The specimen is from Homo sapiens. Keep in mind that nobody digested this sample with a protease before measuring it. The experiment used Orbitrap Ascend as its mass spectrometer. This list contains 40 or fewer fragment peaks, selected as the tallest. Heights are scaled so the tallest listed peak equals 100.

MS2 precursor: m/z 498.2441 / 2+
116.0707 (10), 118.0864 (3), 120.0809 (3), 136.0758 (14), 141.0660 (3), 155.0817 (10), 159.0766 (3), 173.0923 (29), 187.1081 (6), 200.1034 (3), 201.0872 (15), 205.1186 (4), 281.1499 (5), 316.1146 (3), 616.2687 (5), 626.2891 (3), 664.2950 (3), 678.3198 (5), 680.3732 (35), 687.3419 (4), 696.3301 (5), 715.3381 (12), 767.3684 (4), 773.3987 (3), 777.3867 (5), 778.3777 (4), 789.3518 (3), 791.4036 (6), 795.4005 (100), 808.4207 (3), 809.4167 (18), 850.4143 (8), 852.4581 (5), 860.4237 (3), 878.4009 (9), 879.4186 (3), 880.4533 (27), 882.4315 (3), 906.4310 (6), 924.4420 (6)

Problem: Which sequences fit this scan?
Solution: AEDGSRVYV
Match probability: 99%
Lower-ranked matches: none found

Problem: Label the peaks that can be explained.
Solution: y1 (118.0864), Y immonium (136.0758), a2 (173.0923), b2 (201.0872), y2 (281.1499), b3 (316.1146), b6 (616.2687), y6 (680.3732), a7 (687.3419), b7 (715.3381), y7-H2O (777.3867), y7-NH3 (778.3777), y7 (795.4005), b8 (878.4009), y8-H2O (906.4310), y8 (924.4420)